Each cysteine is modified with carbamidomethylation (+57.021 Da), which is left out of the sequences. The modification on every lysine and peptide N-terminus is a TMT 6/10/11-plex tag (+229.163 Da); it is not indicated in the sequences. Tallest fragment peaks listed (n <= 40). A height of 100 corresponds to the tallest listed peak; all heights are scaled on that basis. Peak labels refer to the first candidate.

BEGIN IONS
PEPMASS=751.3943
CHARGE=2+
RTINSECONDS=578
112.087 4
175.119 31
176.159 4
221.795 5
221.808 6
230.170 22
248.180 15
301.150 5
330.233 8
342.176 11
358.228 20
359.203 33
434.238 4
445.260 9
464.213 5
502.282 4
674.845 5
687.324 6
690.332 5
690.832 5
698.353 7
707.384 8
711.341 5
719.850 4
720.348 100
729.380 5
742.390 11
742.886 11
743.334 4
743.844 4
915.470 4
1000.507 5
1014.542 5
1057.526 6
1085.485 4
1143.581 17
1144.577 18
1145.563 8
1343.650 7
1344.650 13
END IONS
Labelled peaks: y1+ +R (175.119), y3+ +PS (359.203), y9+ (1000.507), y10+ +G (1057.526), b1+ +Q (358.228), b2+ +S (445.260), b3+ +G (502.282), b7+ (915.470), b8+ +V (1014.542), b9+ +E (1143.581), y3-NH3+ (342.176), a1+ (330.233), precursor-H2O++ (742.390), precursor-NH3++ (742.886), immonium R-NH3 (112.087), cleaved tag (230.170), b9+ M+1 (1144.577)
Suggested sequence: QSGPSQTVEPSR (confidence 0.99)
Modifications: only the fixed ones; Chemical formula: C59[13C]4H105N18[15N]O23; Calculated mass: 1500.7735 Da; Share of listed intensity explained: 48%; Backbone bonds with an ion: 7 of 11; Neutral mass: 1500.774 Da; Residues the ladder does not order: P4-T7, P10-S11

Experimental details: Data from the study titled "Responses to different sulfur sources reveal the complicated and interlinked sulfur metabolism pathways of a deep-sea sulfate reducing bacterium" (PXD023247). Species: Oceanidesulfovibrio marinus. Cells lysed by sonication in 8 M urea; reduced, alkylated, trypsin digested; TMT labelled, pooled; high-pH reverse-phase fractionation; nanoLC-MS/MS on Q Exactive Plus, NSI positive mode, data-dependent acquisition. Conditions of this sample: run type: fraction series; strain: CS1; material: cells. The digestion used trypsin. Fragmentation was carried out by HCD, with Q Exactive Plus as the instrument.